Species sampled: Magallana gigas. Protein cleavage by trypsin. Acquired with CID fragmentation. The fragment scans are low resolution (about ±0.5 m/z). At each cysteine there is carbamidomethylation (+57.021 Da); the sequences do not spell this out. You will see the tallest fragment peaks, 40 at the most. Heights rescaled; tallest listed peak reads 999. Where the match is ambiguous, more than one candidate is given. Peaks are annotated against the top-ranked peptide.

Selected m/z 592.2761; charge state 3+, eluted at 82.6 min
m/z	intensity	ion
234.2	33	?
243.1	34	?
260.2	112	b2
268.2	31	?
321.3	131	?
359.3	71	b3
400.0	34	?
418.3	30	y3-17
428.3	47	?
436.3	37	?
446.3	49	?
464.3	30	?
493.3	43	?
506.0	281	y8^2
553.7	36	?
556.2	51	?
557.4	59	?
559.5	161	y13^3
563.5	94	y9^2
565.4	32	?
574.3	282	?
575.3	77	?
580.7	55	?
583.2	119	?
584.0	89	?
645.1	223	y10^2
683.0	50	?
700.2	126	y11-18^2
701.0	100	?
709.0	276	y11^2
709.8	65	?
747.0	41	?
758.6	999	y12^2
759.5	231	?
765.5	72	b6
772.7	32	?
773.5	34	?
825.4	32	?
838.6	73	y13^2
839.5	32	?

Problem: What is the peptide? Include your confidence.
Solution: VCVQYDPDHPEFLR
Probability correct: 0.99